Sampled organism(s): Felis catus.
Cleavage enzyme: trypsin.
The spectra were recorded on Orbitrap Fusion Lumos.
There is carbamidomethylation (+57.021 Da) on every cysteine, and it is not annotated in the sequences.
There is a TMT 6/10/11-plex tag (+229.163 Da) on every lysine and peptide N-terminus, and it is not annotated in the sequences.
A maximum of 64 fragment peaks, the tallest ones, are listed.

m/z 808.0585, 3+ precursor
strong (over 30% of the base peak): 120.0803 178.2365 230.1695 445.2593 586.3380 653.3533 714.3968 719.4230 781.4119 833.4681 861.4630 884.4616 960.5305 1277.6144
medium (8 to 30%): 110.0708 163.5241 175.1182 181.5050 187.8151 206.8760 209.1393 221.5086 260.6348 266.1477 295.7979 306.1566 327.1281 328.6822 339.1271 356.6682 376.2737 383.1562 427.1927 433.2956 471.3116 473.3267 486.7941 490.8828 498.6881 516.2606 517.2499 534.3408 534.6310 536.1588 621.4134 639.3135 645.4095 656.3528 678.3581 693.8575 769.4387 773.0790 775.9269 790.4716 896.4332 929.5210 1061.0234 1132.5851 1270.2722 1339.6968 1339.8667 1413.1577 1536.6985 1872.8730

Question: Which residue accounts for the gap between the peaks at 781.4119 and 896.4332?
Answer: The gap is 115.0213, which matches aspartate (D), residue mass 115.0269.

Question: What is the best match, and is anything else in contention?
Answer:
#1 SQPNLDTCPFHDQPHLMR: firm, 99%

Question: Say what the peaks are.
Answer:
mz,ion
230.1695,tag ion
884.4616,b6
120.0803,F immonium
653.3533,y5
781.4119,y6
445.2593,b2
1277.6144,y10
110.0708,H immonium
656.3528,b4
769.4387,b5
517.2499,y8^2+
896.4332,y7
175.1182,y1
639.3135,y10^2+
306.1566,y2

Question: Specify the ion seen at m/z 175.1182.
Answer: You are looking at y1 at m/z 175.1182, which corresponds to the last residue (R), charge 1+.

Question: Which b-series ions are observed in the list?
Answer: b2, b4, b5 and b6.